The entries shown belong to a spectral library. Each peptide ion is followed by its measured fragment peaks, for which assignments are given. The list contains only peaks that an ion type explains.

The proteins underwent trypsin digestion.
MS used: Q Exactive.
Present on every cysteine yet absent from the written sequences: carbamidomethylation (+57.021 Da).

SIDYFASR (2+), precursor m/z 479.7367
86.097(0.67) Imm-L/I
112.087(0.02) Imm-R-NH3
120.081(0.43) Imm-F
136.076(0.25) Imm-Y
158.092(0.04) y1-NH3
173.129(1.00) a2
175.119(0.18) y1
201.123(0.17) b2
229.119(0.02) int ID
245.125(0.05) y2-NH3
251.103(0.07) int DY-CO
262.152(0.02) y2
279.098(0.07) int DY
283.144(0.10) int YF-CO
311.139(0.03) int YF
316.147(0.05) b3
333.188(0.07) y3
426.166(0.06) int DYF
463.230(0.03) y4-NH3
643.320(0.35) y5
740.336(0.04) y6-H2O
741.323(0.02) y6-NH3
758.347(0.66) y6
Posterior probability: 98%

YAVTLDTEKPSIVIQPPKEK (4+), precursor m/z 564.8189
171.113(0.04) int AV
173.128(0.06) int VT-CO
183.113(0.03) int VT-H2O
187.144(0.11) int TL-CO
201.123(0.07) int VT
207.113(0.33) a2
215.139(0.04) int TL
226.155(0.08) int KP
235.108(0.24) b2
242.150(0.02) y4-H2O 2+
258.145(0.05) y2-H2O
276.156(0.03) y2
298.177(0.03) int PSI
323.208(0.06) int PPK
330.167(0.04) int TLD
355.197(0.05) y6-NH3 2+
397.245(0.04) int PSIV
404.252(0.03) y3
452.250(0.04) int PPKE
501.304(0.18) y4
580.349(0.08) y5-H2O
598.357(1.00) y5
618.373(0.02) y11 2+
682.420(0.02) y12 2+
708.404(0.07) y6-H2O
709.391(0.21) b13 2+
726.415(0.04) y6
839.501(0.11) y7
938.572(0.06) y8
1218.717(0.03) y11-NH3
1235.736(0.27) y11
1318.688(0.02) b12
1708.951(0.09) y15
1923.078(0.03) y17
Posterior probability: 99%

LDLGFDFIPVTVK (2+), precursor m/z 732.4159
120.081(0.34) Imm-F
129.102(0.07) y1-H2O
130.087(0.05) y1-NH3
147.113(0.09) y1
169.133(0.02) int PV-CO
171.113(0.05) int LG
197.129(0.05) int PV
201.124(0.17) a2
205.098(0.04) int GF
229.118(0.29) b2
235.108(0.02) int FD-CO
246.182(0.05) y2
261.159(0.03) int FI
263.103(0.08) int FD
280.166(0.07) int PVT-H2O
286.140(0.09) int DLG
298.176(0.12) int PVT
320.124(0.08) int GFD
347.229(0.16) y3
376.187(0.04) int DFI
397.245(0.06) int PVTV
410.172(0.04) int FDF
433.208(0.08) int DLGF
467.194(0.06) int GFDF
525.342(0.04) y5-H2O
543.351(1.00) y5
656.433(0.11) y6
803.504(0.18) y7
918.529(0.30) y8
1065.598(0.09) y9
1122.621(0.24) y10
Posterior probability: 90%

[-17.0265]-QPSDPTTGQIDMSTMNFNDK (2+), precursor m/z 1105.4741
171.113(0.26) int PT-CO
181.097(0.22) a2
199.108(0.16) int PT
203.066(0.16) int SD
209.092(0.22) b2
262.140(0.19) y2
282.145(0.31) int PTT-H2O
287.135(0.10) int TGQ
296.125(0.08) b3
300.156(0.08) int PTT
347.136(0.08) int TMN
359.156(0.14) y3-NH3
376.184(0.35) y3
383.155(0.08) a4
393.140(0.14) b4-H2O
411.151(0.94) b4
485.236(0.20) int PTTGQ
506.225(0.11) y4-NH3
508.204(0.16) b5
523.251(0.35) y4
591.240(0.41) b6-H2O
598.322(0.09) int PTTGQI
609.251(0.46) b6
620.267(0.21) y5-NH3
637.294(0.63) y5
692.289(0.84) b7-H2O
749.310(0.11) b8-H2O
768.338(0.45) y6
869.381(0.48) y7
956.417(0.71) y8
1087.454(0.59) y9
1185.459(0.07) y10-NH3
1202.482(1.00) y10
1315.564(0.77) y11
1426.590(0.16) y12-NH3
1483.626(0.15) y13-NH3
1500.642(0.98) y13
1601.692(0.67) y14
Posterior probability: 99%

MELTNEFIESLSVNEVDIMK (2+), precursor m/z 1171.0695
215.139(0.17) int LT
216.098(0.14) int TN
226.082(0.09) int NE-H2O
233.095(0.12) a2
244.093(0.31) int NE
261.090(0.74) b2
278.154(0.15) y2
345.140(0.21) int TNE
374.174(0.19) b3
391.162(0.13) int NEF
391.239(0.09) y3
458.189(0.13) int NEVD
458.224(0.11) int ELTN
492.207(0.08) int TNEF
506.264(0.34) y4
605.334(0.11) y5
701.282(0.12) b6-NH3
848.417(0.47) y7
1034.516(0.50) y9
1234.635(0.45) y11
1363.675(1.00) y12
1476.755(0.40) y13
1623.822(0.49) y14
Posterior probability: 99%